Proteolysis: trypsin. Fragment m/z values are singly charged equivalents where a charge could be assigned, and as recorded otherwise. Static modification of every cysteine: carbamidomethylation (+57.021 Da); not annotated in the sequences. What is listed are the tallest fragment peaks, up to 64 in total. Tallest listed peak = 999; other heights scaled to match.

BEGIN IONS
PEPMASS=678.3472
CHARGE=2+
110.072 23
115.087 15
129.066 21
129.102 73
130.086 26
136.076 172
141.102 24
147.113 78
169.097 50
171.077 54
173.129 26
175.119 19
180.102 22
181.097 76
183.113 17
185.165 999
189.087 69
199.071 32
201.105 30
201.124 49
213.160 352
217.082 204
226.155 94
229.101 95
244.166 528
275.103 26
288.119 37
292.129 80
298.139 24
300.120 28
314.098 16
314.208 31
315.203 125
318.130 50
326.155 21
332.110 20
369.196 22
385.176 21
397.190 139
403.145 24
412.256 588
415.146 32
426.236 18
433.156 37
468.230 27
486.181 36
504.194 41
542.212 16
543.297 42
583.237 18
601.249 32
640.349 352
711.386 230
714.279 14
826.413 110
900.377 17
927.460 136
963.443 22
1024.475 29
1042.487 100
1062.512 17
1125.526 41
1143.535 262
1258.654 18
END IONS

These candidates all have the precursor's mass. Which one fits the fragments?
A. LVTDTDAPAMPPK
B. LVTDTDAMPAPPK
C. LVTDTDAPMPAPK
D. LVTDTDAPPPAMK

Select C (LVTDTDAPMPAPK). Per candidate, the matched b and y ions number 11 for A, 11 for B, 13 for C and 10 for D.

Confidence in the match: 0.99
Labelled peaks:
y1-H2O	129.102
y1-NH3	130.086
internal AP-CO	141.102
y1	147.113
internal AP	169.097
internal VT-CO	173.129
internal VT-H2O	183.113
a2	185.165
internal TD-CO	189.087
internal TD-H2O	199.071
internal PM-CO	201.105
internal VT	201.124
b2	213.160
internal TD	217.082
y2-H2O	226.155
internal PM	229.101
y2	244.166
internal TDA	288.119
internal TDT-H2O	300.120
internal DTD-H2O	314.098
b3	314.208
y3	315.203
internal TDT	318.130
internal PMP	326.155
internal DTD	332.110
internal APMP	397.190
internal DTDA	403.145
y4	412.256
internal TDTD	433.156
y5	543.297
y6	640.349
y7	711.386
y8	826.413
y9	927.460
y10-H2O	1024.475
y10	1042.487
y11-H2O	1125.526
y11	1143.535